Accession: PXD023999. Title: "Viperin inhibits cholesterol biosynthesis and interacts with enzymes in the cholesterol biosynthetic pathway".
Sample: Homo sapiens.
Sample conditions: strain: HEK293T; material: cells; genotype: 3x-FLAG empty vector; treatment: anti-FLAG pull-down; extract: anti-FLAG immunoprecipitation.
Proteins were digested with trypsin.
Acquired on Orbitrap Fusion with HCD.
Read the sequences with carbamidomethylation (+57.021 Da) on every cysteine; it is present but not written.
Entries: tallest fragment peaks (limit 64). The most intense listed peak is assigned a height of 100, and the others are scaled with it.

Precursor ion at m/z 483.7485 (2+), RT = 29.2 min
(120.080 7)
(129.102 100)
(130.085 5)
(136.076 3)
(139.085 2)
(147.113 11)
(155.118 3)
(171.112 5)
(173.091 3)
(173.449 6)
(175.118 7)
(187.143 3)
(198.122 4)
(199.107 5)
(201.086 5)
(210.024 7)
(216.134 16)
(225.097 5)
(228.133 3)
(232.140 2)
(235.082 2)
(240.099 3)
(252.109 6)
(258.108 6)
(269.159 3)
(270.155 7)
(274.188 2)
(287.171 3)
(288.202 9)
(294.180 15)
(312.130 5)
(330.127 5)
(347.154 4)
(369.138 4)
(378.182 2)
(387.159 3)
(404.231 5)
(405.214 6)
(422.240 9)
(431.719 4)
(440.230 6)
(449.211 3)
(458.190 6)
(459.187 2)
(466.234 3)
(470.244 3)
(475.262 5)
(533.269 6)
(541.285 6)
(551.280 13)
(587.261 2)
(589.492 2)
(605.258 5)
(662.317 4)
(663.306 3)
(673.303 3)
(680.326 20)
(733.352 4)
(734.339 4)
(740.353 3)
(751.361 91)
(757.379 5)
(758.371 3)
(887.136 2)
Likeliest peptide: SKAEEQFK 99%
Modified residues: none
Mass error: +0.7 ppm
Backbone bonds with an ion: 7 of 7
Organism: Homo sapiens
Order taken from the database: none
Peak annotations: {"120.080": "immonium F", "129.102": "y1-H2O", "130.085": "y1-NH3", "147.113": "y1", "173.091": "int(AE-CO)", "198.122": "b2-H2O", "199.107": "b2-NH3", "201.086": "int(AE)", "216.134": "b2", "240.099": "int(EQ-H2O)", "258.108": "int(EQ)", "269.159": "b3-H2O", "287.171": "b3", "294.180": "y2", "330.127": "int(AEE)", "404.231": "y3-H2O", "405.214": "y3-NH3", "422.240": "y3", "431.719": "y7-NH3^2+", "440.230": "y7^2+", "458.190": "int(AEEQ)", "533.269": "y4-H2O", "551.280": "y4", "662.317": "y5-H2O", "663.306": "y5-NH3", "680.326": "y5", "733.352": "y6-H2O", "734.339": "y6-NH3", "751.361": "y6"}